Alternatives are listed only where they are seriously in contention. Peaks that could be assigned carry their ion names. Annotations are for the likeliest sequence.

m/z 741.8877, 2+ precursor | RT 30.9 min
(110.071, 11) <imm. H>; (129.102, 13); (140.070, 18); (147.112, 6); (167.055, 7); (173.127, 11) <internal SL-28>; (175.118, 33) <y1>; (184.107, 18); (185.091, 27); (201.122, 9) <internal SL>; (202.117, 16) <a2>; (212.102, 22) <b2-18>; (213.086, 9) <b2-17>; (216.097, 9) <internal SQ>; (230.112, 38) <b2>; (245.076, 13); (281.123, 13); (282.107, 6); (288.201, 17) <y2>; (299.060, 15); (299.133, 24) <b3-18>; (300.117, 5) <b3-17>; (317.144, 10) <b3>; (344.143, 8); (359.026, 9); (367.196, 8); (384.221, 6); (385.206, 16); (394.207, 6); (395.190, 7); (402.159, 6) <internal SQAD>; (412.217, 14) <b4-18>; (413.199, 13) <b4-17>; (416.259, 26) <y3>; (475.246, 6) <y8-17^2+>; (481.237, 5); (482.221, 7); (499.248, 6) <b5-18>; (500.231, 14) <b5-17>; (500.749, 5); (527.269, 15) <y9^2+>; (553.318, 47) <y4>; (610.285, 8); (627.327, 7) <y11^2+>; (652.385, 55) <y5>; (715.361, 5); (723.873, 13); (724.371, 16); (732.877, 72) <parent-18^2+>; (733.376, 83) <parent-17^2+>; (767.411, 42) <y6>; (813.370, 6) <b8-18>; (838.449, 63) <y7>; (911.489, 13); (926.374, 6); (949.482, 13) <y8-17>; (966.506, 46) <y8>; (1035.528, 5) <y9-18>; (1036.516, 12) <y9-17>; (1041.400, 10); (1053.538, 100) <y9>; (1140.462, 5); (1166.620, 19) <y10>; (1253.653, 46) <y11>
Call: QTSLSQADVHQIR
Conf.: 0.99
Competing matches: -
Mods: none
Chemical formula: C61H103N21O22
Theoretical neutral mass: 1481.7587 Da
Error: +1.5 ppm
Intensity explained: 77%
Backbone bonds with an ion: 11 of 12
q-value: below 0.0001
From protein: Envoplakin-like (LOC115575925, A0A671TZM8)
Residues: 1099-1111

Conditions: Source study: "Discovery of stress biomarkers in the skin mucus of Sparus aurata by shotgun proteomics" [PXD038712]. Organism(s): Sparus aurata. Experimental condition: material: skin mucus; treatment: hypoxia. Proteins were proteolysed with trypsin. Which instrument? Q Exactive.